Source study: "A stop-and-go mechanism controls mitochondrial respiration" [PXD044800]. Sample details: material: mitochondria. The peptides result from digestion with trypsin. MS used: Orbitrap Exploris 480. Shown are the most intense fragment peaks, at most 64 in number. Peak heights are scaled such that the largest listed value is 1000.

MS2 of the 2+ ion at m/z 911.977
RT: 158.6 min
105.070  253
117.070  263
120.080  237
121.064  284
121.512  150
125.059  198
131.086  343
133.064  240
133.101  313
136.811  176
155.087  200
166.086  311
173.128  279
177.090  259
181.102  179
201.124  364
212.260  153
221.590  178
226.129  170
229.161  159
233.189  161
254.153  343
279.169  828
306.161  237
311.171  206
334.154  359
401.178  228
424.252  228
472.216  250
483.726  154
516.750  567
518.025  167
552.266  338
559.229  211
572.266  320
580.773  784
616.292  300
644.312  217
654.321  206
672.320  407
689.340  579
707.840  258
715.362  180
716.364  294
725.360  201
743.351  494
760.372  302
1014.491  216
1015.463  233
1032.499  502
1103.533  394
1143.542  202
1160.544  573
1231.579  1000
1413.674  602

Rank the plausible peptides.
WFAGNLASGGAAGALSLLF - 99%

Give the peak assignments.
120.080 immonium F, 166.086 y1, 173.128 internal-LS-CO, 201.124 internal-LS, 279.169 y2, 306.161 a2, 334.154 b2, 559.229 b5-NH3, 689.340 b6, 743.351 b7-NH3, 760.372 b7, 1015.463 b11-NH3, 1103.533 b12, 1160.544 b13, 1231.579 b14, 1413.674 b16-H2O

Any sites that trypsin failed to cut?
There are none.